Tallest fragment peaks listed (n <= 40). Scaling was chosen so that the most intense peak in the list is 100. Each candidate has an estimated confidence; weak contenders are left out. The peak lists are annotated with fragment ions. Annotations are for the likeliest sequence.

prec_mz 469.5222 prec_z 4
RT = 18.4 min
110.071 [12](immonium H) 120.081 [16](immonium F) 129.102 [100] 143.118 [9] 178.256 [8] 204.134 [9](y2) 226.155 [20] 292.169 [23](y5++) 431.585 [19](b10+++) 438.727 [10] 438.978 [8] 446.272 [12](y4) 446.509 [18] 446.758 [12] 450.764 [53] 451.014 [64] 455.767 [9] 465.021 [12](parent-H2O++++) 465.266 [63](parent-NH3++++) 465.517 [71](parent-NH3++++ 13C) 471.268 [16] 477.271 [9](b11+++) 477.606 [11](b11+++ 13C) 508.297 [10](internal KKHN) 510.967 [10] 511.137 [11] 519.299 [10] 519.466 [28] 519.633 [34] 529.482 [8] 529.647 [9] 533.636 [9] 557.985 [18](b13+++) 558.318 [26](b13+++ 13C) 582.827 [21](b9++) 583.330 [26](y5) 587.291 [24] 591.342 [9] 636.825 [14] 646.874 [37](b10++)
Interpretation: FLRNMRFAKKHNKKG, probable, 90%
Mods: none
Molecular formula: C84H139N29O18S
Calculated mass: 1874.0574 Da
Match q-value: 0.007
Residues whose order the peaks leave open: F1-K9, N12-K13, K14-G15

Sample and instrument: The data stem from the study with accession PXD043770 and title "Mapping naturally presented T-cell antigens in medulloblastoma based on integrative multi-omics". The sample analysed here came from Homo sapiens. Sample details: material: brain tumor tissue; clinical group: medulloblastoma; extract: HLA class II immunoprecipitation (Tü39 and L243). Keep in mind that nobody digested this sample with a protease before measuring it. The fragmentation method was HCD, and the measurements were made on Orbitrap Fusion Lumos.